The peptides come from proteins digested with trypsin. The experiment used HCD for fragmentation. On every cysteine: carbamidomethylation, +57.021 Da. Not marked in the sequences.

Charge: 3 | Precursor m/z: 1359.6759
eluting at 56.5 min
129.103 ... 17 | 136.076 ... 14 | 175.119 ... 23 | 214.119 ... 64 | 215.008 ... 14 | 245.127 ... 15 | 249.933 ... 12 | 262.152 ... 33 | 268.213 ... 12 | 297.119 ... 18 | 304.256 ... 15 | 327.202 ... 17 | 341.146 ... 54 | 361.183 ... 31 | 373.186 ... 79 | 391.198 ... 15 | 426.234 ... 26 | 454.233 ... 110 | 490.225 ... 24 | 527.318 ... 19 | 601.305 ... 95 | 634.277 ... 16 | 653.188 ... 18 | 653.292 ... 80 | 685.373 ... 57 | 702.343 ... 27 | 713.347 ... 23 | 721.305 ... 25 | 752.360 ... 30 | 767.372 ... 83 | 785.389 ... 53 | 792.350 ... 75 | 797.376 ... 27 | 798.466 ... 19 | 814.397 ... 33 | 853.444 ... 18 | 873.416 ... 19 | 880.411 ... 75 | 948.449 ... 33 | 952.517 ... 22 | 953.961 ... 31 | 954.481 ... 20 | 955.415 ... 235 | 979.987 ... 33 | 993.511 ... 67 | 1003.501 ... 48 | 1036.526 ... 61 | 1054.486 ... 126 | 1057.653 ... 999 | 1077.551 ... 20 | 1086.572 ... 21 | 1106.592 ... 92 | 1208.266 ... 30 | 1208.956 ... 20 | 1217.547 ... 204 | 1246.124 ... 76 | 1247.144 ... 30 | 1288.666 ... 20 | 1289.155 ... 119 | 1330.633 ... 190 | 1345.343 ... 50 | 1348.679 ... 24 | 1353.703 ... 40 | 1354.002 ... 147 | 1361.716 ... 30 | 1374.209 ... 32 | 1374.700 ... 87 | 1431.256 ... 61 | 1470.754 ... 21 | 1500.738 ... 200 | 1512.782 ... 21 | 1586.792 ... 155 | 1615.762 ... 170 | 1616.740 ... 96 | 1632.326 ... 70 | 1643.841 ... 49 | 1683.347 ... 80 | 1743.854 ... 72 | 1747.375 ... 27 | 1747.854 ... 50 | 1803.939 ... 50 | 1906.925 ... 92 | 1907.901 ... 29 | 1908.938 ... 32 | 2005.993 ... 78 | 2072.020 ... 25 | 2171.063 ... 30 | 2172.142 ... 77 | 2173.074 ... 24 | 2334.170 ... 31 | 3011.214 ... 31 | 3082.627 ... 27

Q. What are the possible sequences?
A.
#1 VNLEEQTPVERQYPFQIVYKDGLLYVYASNEESR | 0.90

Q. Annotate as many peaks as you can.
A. 955.415 (y8) | 1217.547 (y10) | 1500.738 (y13) | 1330.633 (y11) | 1615.762 (y14) | 1586.792 (b13) | 1354.002 (precursor-17^3) | 1054.486 (y9) | 1289.155 (b21^2) | 1906.925 (y16) | 1374.700 (b23^2+i) | 373.186 (y3-18) | 2005.993 (y17) | 1246.124 (y21^2) | 792.350 (y7) | 1743.854 (y15) | 1632.326 (y27^2) | 214.119 (b2) | 1036.526 (b17^2) | 785.389 (b13-17^2) | 1003.501 (y17^2) | 979.987 (b16^2) | 262.152 (y2) | 814.397 (b7) | 1374.209 (b23^2) | 2334.170 (b19) | 953.961 (y16^2) | 797.376 (b7-17) | 426.234 (QTPV internal) | 721.305 (y6) | 713.347 (b6) | 175.119 (y1) | 1077.551 (b18-17^2) | 327.202 (b3) | 634.277 (y5) | 391.198 (y3) | 245.127 (y2-17) | 136.076 (immonium Y)

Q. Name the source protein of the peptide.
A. Cytoplasmic tyrosine-protein kinase BMX (BMX, P51813), residues 66 to 99.

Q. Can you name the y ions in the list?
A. y1, y2, y3, y5, y6, y7, y8, y9, y10, y11, y13, y14, y15, y16, y17, y21 and y27.